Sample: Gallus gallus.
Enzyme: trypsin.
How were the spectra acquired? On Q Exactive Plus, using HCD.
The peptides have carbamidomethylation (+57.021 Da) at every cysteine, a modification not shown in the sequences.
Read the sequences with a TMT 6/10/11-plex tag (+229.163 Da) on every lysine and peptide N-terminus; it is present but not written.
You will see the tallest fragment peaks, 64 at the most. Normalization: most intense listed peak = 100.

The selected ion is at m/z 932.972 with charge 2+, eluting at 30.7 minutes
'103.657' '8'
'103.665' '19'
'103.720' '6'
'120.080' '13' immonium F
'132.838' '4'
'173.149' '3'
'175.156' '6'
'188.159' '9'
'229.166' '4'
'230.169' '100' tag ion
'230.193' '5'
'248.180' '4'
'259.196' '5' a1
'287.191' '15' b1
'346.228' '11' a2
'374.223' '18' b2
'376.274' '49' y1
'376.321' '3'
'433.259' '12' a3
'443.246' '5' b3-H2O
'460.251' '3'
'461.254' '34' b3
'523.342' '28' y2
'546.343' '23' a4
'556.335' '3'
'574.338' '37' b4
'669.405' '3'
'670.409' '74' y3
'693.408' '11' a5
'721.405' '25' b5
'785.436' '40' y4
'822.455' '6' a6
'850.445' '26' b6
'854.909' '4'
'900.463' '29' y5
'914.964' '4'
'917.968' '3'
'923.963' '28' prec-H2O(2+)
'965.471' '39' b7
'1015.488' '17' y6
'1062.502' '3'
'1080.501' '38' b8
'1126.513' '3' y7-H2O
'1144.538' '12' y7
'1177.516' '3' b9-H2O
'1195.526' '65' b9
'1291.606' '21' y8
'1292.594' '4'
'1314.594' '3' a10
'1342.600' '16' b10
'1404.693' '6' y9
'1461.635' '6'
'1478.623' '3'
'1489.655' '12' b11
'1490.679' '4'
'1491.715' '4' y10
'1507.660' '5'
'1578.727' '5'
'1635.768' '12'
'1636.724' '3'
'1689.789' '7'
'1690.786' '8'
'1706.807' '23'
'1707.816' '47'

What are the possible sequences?
GSSLFEDDDFFK (very high)

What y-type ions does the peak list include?
y1, y2, y3, y4, y5, y6, y7, y8, y9 and y10.

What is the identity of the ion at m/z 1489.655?
m/z 1489.655 is labelled b11, which refers to the first 11 residues (GSSLFEDDDFF), charge 1+.

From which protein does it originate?
peptidylprolyl isomerase (FKBP15, A0A8V1AII9), residues 1195 to 1206.